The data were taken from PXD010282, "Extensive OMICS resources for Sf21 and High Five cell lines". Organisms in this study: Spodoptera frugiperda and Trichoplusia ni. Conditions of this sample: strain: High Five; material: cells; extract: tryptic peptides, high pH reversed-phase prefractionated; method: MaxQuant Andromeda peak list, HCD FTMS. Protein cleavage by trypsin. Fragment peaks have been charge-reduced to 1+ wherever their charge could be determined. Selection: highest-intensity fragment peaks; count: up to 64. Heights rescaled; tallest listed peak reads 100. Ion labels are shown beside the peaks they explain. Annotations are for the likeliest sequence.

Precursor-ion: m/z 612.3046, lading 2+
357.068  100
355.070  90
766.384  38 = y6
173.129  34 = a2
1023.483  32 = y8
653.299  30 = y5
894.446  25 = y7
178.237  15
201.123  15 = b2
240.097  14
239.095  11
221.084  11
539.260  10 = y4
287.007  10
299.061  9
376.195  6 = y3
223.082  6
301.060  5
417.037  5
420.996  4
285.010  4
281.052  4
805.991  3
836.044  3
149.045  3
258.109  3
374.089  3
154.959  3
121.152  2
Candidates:
- SLEQLNYSNR [99%]
Molecular formula: C51H82N16O19
Error: +0.4 ppm
Intensity explained: 38%
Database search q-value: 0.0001
Protein: Uncharacterized protein LOC113491835 (LOC113491835, A0A7E5V940)
Position in protein: 60-69
Measured neutral mass: 1222.595 Da